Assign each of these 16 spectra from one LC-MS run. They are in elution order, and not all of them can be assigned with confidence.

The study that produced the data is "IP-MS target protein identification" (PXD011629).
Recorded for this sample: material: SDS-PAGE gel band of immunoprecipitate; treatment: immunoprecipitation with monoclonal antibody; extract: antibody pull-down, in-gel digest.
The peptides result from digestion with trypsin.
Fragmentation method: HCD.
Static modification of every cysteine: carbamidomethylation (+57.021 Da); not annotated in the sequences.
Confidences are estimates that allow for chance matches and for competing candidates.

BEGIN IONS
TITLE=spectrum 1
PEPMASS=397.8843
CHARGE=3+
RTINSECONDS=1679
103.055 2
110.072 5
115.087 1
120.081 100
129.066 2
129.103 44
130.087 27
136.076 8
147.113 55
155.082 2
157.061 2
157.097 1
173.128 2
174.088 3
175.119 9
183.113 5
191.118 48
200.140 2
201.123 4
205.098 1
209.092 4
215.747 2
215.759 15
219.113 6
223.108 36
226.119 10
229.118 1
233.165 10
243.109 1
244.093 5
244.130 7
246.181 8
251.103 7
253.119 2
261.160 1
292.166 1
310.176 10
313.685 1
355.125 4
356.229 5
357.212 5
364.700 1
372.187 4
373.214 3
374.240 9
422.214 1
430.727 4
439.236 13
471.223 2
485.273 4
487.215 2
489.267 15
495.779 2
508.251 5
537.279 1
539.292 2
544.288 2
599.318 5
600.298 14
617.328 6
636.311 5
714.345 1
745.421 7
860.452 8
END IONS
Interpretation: AFLDKQN[+0.9840]QVK, near certain
Explained intensity: 70% | Source protein: Integrin alpha-4 (ITGA4, P13612) | Neutral mass: 1190.631 Da | Residues whose order the peaks leave open: A1-F2
Peak identities: 147.113 y1; 246.181 y2; 374.240 y3; 489.267 y4; 617.328 y5; 745.421 y6; 373.214 y6²⁺; 860.452 y7; 430.727 y7²⁺; 219.113 b2; 129.103 y1-H2O; 130.087 y1-NH3; 356.229 y3-H2O; 357.212 y3-NH3; 600.298 y5-NH3; 364.700 y6-NH3²⁺; 422.214 y7-NH3²⁺; 191.118 a2; 201.123 internal LD-CO; 229.118 internal LD; 233.165 internal FL-CO; 244.093 internal QN[+0.9840]; 244.130 internal DK; 261.160 internal FL; 372.187 internal DKQ; 471.223 internal QN[+0.9840]QV; 485.273 internal LDKQ; 487.215 internal DKQN[+0.9840]; 120.081 immonium F

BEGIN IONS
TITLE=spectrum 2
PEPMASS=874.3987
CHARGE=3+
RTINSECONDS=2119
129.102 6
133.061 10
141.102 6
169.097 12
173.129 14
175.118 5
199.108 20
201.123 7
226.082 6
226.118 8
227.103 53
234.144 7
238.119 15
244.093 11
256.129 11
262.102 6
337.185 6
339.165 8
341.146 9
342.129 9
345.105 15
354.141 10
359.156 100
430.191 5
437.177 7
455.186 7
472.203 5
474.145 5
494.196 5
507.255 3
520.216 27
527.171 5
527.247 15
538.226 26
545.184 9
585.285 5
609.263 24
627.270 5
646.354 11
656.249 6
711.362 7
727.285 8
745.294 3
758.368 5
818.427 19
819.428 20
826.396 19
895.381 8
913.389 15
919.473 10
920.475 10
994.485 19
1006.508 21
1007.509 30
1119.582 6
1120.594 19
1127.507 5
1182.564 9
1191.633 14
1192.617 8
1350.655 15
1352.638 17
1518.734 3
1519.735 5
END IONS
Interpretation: SLN[+0.9840]GGDEAPAPASTPQEDKLDPAPEN, likely
Neutral mass: 2620.174 Da
Peak identities: 133.061 y1; 262.102 y2; 359.156 y3; 527.247 y5; 1127.507 y10; 1352.638 y12; 201.123 b2; 430.191 b5; 745.294 b8; 913.389 b10; 244.093 y2-H2O; 341.146 y3-H2O; 342.129 y3-NH3; 656.249 b7-H2O; 727.285 b8-H2O; 895.381 b10-H2O; 173.129 a2; 238.119 internal PAS-H2O; 256.129 internal PAS; 337.185 internal APAP; 345.105 internal N[+0.9840]GGD; 711.362 internal PQEDKL

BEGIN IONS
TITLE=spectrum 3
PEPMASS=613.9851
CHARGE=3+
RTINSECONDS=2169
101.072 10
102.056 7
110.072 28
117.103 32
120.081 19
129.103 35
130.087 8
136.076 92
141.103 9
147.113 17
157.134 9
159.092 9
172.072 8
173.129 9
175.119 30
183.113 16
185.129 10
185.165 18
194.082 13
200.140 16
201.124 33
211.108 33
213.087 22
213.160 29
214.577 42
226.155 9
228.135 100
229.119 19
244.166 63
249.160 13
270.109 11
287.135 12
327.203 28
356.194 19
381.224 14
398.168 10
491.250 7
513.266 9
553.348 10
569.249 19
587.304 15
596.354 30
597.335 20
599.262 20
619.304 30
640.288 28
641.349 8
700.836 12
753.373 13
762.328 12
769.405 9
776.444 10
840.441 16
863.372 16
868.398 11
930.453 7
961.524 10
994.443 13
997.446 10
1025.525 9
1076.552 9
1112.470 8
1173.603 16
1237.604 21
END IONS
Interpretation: VQVLYPDGQAQM[+15.9949]IHPK, near certain
Explained intensity: 57% | Source protein: Integrator complex subunit 4 (INTS4, Q96HW7) | Neutral mass: 1838.933 Da | Residues whose order the peaks leave open: V1-Q2, P6-D7, G8-Q9, M12-I13
Peak identities: 147.113 y1; 244.166 y2; 381.224 y3; 641.349 y5; 769.405 y6; 840.441 y7; 1025.525 y9; 513.266 y9²⁺; 1237.604 y11; 619.304 y11²⁺; 700.836 y12²⁺; 228.135 b2; 327.203 b3; 129.103 y1-H2O; 130.087 y1-NH3; 226.155 y2-H2O; 776.444 y7-CH4SO; 961.524 y9-CH4SO; 1076.552 y10-CH4SO; 1173.603 y11-CH4SO; 587.304 y11-CH4SO²⁺; 211.108 b2-NH3; 200.140 a2; 185.165 internal VL-CO; 213.087 internal PD; 213.160 internal VL; 270.109 internal PDG; 398.168 internal PDGQ; 101.072 immonium Q; 110.072 immonium H; 136.076 immonium Y

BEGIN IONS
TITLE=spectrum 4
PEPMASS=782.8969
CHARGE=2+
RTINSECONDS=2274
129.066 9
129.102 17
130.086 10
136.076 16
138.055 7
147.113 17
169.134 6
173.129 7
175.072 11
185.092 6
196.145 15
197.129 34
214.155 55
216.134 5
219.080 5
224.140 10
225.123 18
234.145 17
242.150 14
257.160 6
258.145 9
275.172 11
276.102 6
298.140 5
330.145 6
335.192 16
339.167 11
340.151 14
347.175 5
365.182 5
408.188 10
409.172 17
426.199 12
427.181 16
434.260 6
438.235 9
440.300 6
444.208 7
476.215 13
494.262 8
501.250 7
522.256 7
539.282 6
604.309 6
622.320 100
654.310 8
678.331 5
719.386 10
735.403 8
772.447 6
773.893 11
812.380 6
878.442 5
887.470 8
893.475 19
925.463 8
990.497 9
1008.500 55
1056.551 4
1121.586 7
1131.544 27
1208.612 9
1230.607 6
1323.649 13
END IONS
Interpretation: QIDSIN[+0.9840]GTLPSYQK, near certain
Explained intensity: 65% | Source protein: Intersectin-2 (ITSN2, Q9NZM3) | Neutral mass: 1563.779 Da | Residues whose order the peaks leave open: Q1-I2, G7-T8, P10-S11
Peak identities: 147.113 y1; 275.172 y2; 438.235 y3; 622.320 y5; 735.403 y6; 893.475 y8; 1008.500 y9; 1121.586 y10; 1208.612 y11; 1323.649 y12; 242.150 b2; 444.208 b4; 129.102 y1-H2O; 130.086 y1-NH3; 257.160 y2-H2O; 258.145 y2-NH3; 604.309 y5-H2O; 990.497 y9-H2O; 224.140 b2-H2O; 225.123 b2-NH3; 339.167 b3-H2O; 340.151 b3-NH3; 426.199 b4-H2O; 427.181 b4-NH3; 539.282 b5-H2O; 654.310 b6-H2O; 812.380 b8-H2O; 925.463 b9-H2O; 214.155 a2; 773.893 precursor-H2O²⁺; 185.092 internal PS; 476.215 internal PSYQ; 136.076 immonium Y

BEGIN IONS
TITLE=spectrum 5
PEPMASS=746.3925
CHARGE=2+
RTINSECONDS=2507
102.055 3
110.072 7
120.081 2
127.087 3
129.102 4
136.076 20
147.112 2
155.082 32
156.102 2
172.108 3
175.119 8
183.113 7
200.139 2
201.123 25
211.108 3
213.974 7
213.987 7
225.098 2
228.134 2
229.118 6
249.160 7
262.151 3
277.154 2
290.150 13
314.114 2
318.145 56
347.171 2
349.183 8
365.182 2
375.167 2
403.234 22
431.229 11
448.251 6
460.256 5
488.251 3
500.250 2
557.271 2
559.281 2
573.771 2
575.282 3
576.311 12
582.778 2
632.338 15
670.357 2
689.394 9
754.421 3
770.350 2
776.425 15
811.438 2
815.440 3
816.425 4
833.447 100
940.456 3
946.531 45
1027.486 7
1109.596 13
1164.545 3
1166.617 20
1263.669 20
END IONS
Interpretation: unknown
Neutral mass: 1490.770 Da

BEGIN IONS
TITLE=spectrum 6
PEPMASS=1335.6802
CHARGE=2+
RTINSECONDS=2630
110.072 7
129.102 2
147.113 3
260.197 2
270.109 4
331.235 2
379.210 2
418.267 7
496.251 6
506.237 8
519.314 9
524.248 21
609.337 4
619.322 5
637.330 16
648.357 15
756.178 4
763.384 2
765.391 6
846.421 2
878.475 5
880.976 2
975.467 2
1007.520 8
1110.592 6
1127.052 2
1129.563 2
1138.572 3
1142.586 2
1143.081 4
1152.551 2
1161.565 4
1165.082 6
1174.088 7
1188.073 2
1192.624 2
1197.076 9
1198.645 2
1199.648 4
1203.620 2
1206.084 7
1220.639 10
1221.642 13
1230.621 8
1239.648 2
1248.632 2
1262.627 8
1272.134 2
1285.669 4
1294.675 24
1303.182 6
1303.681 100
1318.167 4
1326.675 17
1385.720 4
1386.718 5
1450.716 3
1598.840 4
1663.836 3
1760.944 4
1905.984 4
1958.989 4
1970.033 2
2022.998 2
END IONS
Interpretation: EASVHIQLEGRPSILEM[+15.9949]DETSALK isolated at M+1, near certain
Explained intensity: 70% | Source protein: Integrin alpha-4 (ITGA4, P13612) | Neutral mass: 2669.346 Da (M+1 peak) | Residues whose order the peaks leave open: E1-H5, G10-R11, P12-I14, L15-M17
Peak identities: 147.113 y1; 260.197 y2; 331.235 y3; 418.267 y4; 519.314 y5; 648.357 y6; 763.384 y7; 1152.551 y10; 524.248 b5; 637.330 b6; 765.391 b7; 878.475 b8; 1007.520 b9; 1220.639 b11; 129.102 y1-H2O; 846.421 y8-CH4SO; 975.467 y9-CH4SO; 1385.720 y13-CH4SO; 1598.840 y15-CH4SO; 270.109 b3-H2O; 506.237 b5-H2O; 619.322 b6-H2O; 1203.620 b11-NH3; 1386.718 b13-H2O; 1197.076 b22-NH3²⁺; 496.251 a5; 609.337 a6; 1303.182 precursor-CH4SO²⁺; 1326.675 precursor-NH3²⁺; 379.210 internal HIQ; 110.072 immonium H; 1221.642 b11 13C; 1303.681 precursor-CH4SO²⁺ 13C

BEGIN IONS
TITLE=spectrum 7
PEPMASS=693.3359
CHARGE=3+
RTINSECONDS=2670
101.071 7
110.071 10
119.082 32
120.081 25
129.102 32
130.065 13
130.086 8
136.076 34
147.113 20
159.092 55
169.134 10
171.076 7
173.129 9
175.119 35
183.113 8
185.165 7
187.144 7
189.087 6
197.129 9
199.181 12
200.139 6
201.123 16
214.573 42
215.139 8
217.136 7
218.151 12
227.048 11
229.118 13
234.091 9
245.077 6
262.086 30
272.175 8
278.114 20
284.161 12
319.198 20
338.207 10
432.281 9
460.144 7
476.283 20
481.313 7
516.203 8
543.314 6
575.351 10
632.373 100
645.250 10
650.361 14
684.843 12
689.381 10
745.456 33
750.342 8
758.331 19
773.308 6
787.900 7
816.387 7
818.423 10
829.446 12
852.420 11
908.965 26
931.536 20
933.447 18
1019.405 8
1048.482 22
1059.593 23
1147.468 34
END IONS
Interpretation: TCLEERDN[+0.9840]QWLGVTLSR, very likely
Explained intensity: 41% | Source protein: Integrin alpha-4 (ITGA4, P13612) | Neutral mass: 2076.986 Da | Residues whose order the peaks leave open: T1-C2, E5-N8, T14-S16
Peak identities: 175.119 y1; 476.283 y4; 575.351 y5; 632.373 y6; 745.456 y7; 931.536 y8; 1059.593 y9; 787.900 y13²⁺; 852.420 y14²⁺; 908.965 y15²⁺; 262.086 b2; 1019.405 b8; 1147.468 b9; 234.091 a2; 516.203 internal ERDN[+0.9840]; 101.071 immonium Q; 159.092 immonium W

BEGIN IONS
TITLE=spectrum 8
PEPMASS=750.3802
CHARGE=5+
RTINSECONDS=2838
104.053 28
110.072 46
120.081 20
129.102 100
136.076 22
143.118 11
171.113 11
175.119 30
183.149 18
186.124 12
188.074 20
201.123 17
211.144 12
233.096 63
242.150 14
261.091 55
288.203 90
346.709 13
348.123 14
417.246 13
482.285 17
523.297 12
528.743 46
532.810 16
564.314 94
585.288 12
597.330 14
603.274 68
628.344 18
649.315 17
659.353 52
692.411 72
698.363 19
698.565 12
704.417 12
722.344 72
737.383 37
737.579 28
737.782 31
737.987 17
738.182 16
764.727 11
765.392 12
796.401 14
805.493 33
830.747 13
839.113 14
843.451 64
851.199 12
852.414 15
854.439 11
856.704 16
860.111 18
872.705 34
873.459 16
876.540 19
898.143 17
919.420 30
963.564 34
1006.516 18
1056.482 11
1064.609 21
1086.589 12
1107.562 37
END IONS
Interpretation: MESGKEASVHIQLEGRPSILEM[+15.9949]DETSALKFEIR isolated at M+1, near certain
Explained intensity: 55% | Source protein: Integrin alpha-4 (ITGA4, P13612) | Neutral mass: 3746.865 Da (M+1 peak) | Residues whose order the peaks leave open: M1-E2, G4-V9, L13-E21, M22-D23, S26-A27
Peak identities: 175.119 y1; 288.203 y2; 417.246 y3; 564.314 y4; 692.411 y5; 346.709 y5²⁺; 805.493 y6; 963.564 y8; 482.285 y8²⁺; 1064.609 y9; 532.810 y9²⁺; 597.330 y10²⁺; 860.111 y22³⁺; 261.091 b2; 348.123 b3; 919.420 b9; 1056.482 b10; 528.743 b10²⁺; 585.288 b11²⁺; 649.315 b12²⁺; 764.727 b21³⁺; 233.096 a2; 737.383 precursor-CH4SO⁵⁺; 186.124 internal GK; 201.123 internal SI; 242.150 internal IQ; 104.053 immonium M; 110.072 immonium H; 120.081 immonium F; 737.579 precursor-CH4SO⁵⁺ 13C; 737.782 precursor-CH4SO⁵⁺ 13C2; 737.987 precursor-CH4SO⁵⁺ 13C3

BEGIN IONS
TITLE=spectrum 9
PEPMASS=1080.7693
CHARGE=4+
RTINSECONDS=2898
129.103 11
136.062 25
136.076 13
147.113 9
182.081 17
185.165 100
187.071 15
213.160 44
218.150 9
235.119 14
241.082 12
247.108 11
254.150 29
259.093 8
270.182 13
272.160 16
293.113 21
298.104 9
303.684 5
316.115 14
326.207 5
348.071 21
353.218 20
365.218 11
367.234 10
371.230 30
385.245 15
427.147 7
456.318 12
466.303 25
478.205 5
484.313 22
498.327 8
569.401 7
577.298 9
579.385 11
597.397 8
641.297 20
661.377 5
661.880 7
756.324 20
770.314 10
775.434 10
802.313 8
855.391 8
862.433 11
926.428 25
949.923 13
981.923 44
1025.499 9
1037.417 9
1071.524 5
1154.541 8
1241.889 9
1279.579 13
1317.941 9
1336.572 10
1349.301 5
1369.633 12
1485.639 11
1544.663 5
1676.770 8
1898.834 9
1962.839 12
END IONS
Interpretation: VIGTLLGTVDKHSVEVTNCFSVPHNESEDEVAVDM[+15.9949]EFAK isolated at M+1, very likely
Explained intensity: 69% | Source protein: Eukaryotic translation initiation factor 3 subunit F (EIF3F, O00303) | Neutral mass: 4319.048 Da (M+1 peak) | Residues whose order the peaks leave open: V1-I2, G7-S13, V14-E15, V16-V22, P23-E26, S27-D29, M35-E36
Peak identities: 147.113 y1; 218.150 y2; 365.218 y3; 641.297 y5; 756.324 y6; 855.391 y7; 926.428 y8; 1025.499 y9; 1154.541 y10; 1485.639 y13; 1962.839 y17; 981.923 y17²⁺; 1369.633 y37³⁺; 213.160 b2; 270.182 b3; 371.230 b4; 484.313 b5; 597.397 b6; 661.377 b13²⁺; 775.434 b15²⁺; 129.103 y1-H2O; 577.298 y5-CH4SO; 862.433 y8-CH4SO; 1898.834 y17-CH4SO; 949.923 y17-CH4SO²⁺; 353.218 b4-H2O; 466.303 b5-H2O; 579.385 b6-H2O; 185.165 a2; 456.318 a5; 569.401 a6; 235.119 internal PH; 254.150 internal IGT-H2O; 272.160 internal IGT; 385.245 internal IGTL; 478.205 internal PHNE; 661.880 b13²⁺ 13C

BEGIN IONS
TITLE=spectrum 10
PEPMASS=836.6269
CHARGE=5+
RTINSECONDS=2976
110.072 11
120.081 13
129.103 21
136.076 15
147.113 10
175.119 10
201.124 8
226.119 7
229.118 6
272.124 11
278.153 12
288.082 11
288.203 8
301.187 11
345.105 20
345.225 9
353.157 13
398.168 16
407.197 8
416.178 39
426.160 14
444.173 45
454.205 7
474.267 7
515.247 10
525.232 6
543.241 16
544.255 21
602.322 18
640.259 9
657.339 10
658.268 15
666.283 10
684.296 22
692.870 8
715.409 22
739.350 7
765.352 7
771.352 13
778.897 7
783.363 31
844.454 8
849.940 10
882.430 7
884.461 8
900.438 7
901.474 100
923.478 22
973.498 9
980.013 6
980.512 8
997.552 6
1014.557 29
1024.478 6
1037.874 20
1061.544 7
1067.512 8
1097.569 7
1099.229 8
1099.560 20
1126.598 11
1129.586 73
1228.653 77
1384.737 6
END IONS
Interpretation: SQHTTEVVGGAPQHEQIGKAYIFSIDEKELNILHEMK isolated at M+2, near certain
Explained intensity: 35% | Source protein: Integrin alpha-4 (ITGA4, P13612) | Neutral mass: 4178.098 Da (M+2 peak) | Residues whose order the peaks leave open: S1-H3, T5-E6, G9-A11, P12-I17, G18-A20, S24-K28, N31-I32
Peak identities: 147.113 y1; 278.153 y2; 407.197 y3; 544.255 y4; 657.339 y5; 884.461 y7; 997.552 y8; 1126.598 y9; 849.940 y14²⁺; 923.478 y15²⁺; 980.013 y16²⁺; 1061.544 y17²⁺; 1099.229 y29³⁺; 353.157 b3; 454.205 b4; 684.296 b6; 783.363 b7; 882.430 b8; 1067.512 b11; 900.438 b17²⁺; 129.103 y1-H2O; 666.283 b6-H2O; 765.352 b7-H2O; 771.352 b15-NH3²⁺; 226.119 internal GAP; 110.072 immonium H; 120.081 immonium F; 136.076 immonium Y; 980.512 y16²⁺ 13C; 1099.560 y29³⁺ 13C

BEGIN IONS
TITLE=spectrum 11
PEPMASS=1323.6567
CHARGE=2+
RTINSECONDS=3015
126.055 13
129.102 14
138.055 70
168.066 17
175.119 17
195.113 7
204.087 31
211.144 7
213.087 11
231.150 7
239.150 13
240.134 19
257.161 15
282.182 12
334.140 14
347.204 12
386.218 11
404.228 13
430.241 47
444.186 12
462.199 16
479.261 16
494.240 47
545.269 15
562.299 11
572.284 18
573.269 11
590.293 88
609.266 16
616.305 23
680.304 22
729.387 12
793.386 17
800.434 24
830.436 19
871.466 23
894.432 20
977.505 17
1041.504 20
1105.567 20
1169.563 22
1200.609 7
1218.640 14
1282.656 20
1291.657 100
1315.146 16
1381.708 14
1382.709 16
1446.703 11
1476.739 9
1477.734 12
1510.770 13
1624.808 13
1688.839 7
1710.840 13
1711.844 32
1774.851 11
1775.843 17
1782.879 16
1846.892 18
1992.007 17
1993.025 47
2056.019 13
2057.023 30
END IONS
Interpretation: KQFGEPLASNQYLQFTLADM[+15.9949]ATR isolated at M+1, near certain
Explained intensity: 68% | Source protein: Isobutyryl-CoA dehydrogenase, mitochondrial (ACAD8, Q9UKU7) | Neutral mass: 2645.299 Da (M+1 peak) | Residues whose order the peaks leave open: K1-Q2, G4-E5, P6-L7, S9-Q11, A21-T22
Peak identities: 175.119 y1; 347.204 y3; 494.240 y4; 609.266 y5; 680.304 y6; 793.386 y7; 894.432 y8; 1041.504 y9; 1169.563 y10; 1282.656 y11; 1774.851 y15; 2056.019 y18; 257.161 b2; 404.228 b3; 590.293 b5; 800.434 b7; 871.466 b8; 1200.609 b11; 1476.739 b13; 430.241 y4-CH4SO; 545.269 y5-CH4SO; 616.305 y6-CH4SO; 729.387 y7-CH4SO; 830.436 y8-CH4SO; 977.505 y9-CH4SO; 1105.567 y10-CH4SO; 1381.708 y12-CH4SO; 1710.840 y15-CH4SO; 1992.007 y18-CH4SO; 239.150 b2-H2O; 240.134 b2-NH3; 386.218 b3-H2O; 572.284 b5-H2O; 573.269 b5-NH3; 562.299 a5; 282.182 internal PLA; 334.140 internal FGE; 462.199 internal QFGE; 1382.709 y12-CH4SO 13C; 1477.734 b13 13C; 1711.844 y15-CH4SO 13C; 1775.843 y15 13C; 1993.025 y18-CH4SO 13C; 2057.023 y18 13C

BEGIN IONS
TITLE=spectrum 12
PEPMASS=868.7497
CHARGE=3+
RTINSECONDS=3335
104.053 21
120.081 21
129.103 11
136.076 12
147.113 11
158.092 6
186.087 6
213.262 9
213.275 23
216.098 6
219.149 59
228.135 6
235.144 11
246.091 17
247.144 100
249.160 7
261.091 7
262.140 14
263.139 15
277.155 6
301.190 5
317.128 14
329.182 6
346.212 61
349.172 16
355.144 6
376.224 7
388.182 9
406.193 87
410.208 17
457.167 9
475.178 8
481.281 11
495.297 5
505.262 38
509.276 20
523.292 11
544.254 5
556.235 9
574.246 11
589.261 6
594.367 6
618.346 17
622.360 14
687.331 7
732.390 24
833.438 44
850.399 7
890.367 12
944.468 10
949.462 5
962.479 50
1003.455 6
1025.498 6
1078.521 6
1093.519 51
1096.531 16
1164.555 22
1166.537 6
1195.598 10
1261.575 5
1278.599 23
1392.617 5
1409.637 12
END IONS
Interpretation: VFVYIN[+0.9840]SGSGAVMNAMETNLVGSDK, very likely
Explained intensity: 87% | Source protein: Integrin alpha-4 (ITGA4, P13612) | Neutral mass: 2603.227 Da | Residues whose order the peaks leave open: V1-F2, N6-G10
Peak identities: 147.113 y1; 262.140 y2; 349.172 y3; 406.193 y4; 505.262 y5; 618.346 y6; 732.390 y7; 833.438 y8; 962.479 y9; 1093.519 y10; 1164.555 y11; 1278.599 y12; 1409.637 y13; 247.144 b2; 346.212 b3; 509.276 b4; 622.360 b5; 1025.498 b10; 1096.531 b11; 1195.598 b12; 129.103 y1-H2O; 388.182 y4-H2O; 944.468 y9-H2O; 1261.575 y12-NH3; 1392.617 y13-NH3; 1078.521 b11-H2O; 219.149 a2; 481.281 a4; 594.367 a5; 158.092 internal NA-CO; 186.087 internal NA; 216.098 internal TN; 228.135 internal NL; 235.144 internal VY-CO; 246.091 internal MN; 249.160 internal YI-CO; 261.091 internal ME; 263.139 internal VY; 277.155 internal YI; 317.128 internal MNA; 329.182 internal TNL; 376.224 internal VYI; 410.208 internal FVY; 523.292 internal FVYI; 104.053 immonium M; 120.081 immonium F; 136.076 immonium Y

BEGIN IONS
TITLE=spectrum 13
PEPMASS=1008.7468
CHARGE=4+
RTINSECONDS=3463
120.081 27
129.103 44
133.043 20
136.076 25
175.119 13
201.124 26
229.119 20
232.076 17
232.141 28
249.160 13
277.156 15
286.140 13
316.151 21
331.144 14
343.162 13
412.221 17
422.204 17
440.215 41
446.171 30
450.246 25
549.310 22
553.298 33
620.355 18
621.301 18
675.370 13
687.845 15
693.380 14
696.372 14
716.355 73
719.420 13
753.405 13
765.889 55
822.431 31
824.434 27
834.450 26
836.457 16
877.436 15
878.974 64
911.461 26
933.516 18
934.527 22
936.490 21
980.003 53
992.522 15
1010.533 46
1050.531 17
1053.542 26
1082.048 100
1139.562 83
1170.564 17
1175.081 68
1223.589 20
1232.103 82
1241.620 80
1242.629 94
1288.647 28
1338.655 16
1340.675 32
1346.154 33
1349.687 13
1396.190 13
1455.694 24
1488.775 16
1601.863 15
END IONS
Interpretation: KLGSYFGASVCAVDLNADGFSDLLVGAPMQSTIREEGR isolated at M+1, near certain
Explained intensity: 67% | Source protein: Integrin alpha-4 (ITGA4, P13612) | Neutral mass: 4030.958 Da (M+1 peak) | Residues whose order the peaks leave open: K1-Y5, G7-A8, A27-E36
Peak identities: 175.119 y1; 232.141 y2; 687.845 y12²⁺; 716.355 y13²⁺; 765.889 y14²⁺; 822.431 y15²⁺; 878.974 y16²⁺; 936.490 y17²⁺; 980.003 y18²⁺; 1053.542 y19²⁺; 1082.048 y20²⁺; 1139.562 y21²⁺; 1175.081 y22²⁺; 1232.103 y23²⁺; 1288.647 y24²⁺; 1346.154 y25²⁺; 549.310 b5; 696.372 b6; 824.434 b8; 911.461 b9; 1010.533 b10; 1170.564 b11; 621.301 b12²⁺; 1340.675 b13; 1455.694 b14; 877.436 b17²⁺; 992.522 b10-H2O; 1223.589 b12-H2O; 201.124 internal DL-CO; 229.119 internal DL; 232.076 internal CA; 286.140 internal AVD; 316.151 internal SDL; 331.144 internal VCA; 343.162 internal DLN; 446.171 internal CAVD; 120.081 immonium F; 133.043 immonium C(cam); 136.076 immonium Y

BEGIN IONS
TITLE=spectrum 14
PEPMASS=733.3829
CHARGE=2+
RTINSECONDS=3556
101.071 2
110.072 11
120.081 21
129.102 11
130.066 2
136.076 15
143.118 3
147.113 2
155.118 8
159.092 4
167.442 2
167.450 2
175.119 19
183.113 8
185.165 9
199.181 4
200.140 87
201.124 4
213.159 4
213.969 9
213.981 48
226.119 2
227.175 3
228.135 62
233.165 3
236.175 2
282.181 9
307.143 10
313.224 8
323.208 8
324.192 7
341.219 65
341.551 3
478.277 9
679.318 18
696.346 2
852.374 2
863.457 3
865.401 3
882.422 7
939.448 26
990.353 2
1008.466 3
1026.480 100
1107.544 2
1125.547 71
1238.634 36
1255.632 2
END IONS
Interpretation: NLLVSGWW[+31.9898]GFVR, very likely
Explained intensity: 78% | Source protein: Delta(14)-sterol reductase LBR (LBR, Q14739) | Neutral mass: 1464.751 Da | Residues whose order the peaks leave open: N1-L2, G9-V11
Peak identities: 175.119 y1; 478.277 y4; 696.346 y5; 882.422 y6; 939.448 y7; 1026.480 y8; 1125.547 y9; 1238.634 y10; 228.135 b2; 341.219 b3; 679.318 y5-NH3; 865.401 y6-NH3; 1008.466 y8-H2O; 1107.544 y9-H2O; 323.208 b3-H2O; 324.192 b3-NH3; 200.140 a2; 313.224 a3; 185.165 internal LV-CO; 199.181 internal LL-CO; 213.159 internal LV; 227.175 internal LL; 120.081 immonium F; 159.092 immonium W

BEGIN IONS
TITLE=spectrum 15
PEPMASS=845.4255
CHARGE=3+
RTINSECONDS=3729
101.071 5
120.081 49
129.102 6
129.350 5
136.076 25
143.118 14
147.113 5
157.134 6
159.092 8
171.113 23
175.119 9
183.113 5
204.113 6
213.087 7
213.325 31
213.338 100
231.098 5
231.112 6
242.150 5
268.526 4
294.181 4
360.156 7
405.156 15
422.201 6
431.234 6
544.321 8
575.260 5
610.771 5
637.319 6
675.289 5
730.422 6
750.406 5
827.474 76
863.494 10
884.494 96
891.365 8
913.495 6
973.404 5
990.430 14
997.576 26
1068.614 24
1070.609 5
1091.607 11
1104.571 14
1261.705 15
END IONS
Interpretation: W[+31.9898]WVADSNVFTEVAIGPSVLNAAR, toss-up; or WW[+31.9898]VADSNVFTEVAIGPSVLNAAR, toss-up
Source protein: Isoleucine--tRNA ligase, mitochondrial (IARS2, Q9NSE4) | Neutral mass: 2533.255 Da
Peak identities, taking the likeliest candidate: 175.119 y1; 431.234 y4; 544.321 y5; 730.422 y7; 827.474 y8; 884.494 y9; 997.576 y10; 1068.614 y11; 405.156 b2; 575.260 b4; 891.365 b7; 990.430 b8; 973.404 b8-NH3; 143.118 internal VA-CO; 171.113 internal VA; 213.087 internal TE-H2O; 231.098 internal TE; 242.150 internal AIG; 120.081 immonium F; 159.092 immonium W

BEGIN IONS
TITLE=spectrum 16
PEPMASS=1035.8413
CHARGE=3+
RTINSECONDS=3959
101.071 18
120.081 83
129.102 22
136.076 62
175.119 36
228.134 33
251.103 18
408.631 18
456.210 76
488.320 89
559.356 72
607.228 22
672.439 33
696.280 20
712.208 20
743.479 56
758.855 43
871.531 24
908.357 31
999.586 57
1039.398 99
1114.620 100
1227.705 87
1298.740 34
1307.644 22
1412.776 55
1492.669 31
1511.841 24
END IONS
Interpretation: M[+15.9949]DGGRYPDMPTAADVVNALDQQALASILR isolated at M+1, near certain
Explained intensity: 76% | Source protein: 12S rRNA N(4)-cytidine methyltransferase METTL15 (METTL15, A6NJ78) | Neutral mass: 3104.502 Da (M+1 peak) | Residues whose order the peaks leave open: M1-Y6, P7-D8, P10-V15, S26-L28
Peak identities: 175.119 y1; 488.320 y4; 559.356 y5; 672.439 y6; 743.479 y7; 871.531 y8; 999.586 y9; 1114.620 y10; 1227.705 y11; 1298.740 y12; 1412.776 y13; 1511.841 y14; 696.280 b6; 908.357 b8; 1039.398 b9; 456.210 internal PTAAD; 101.071 immonium Q; 136.076 immonium Y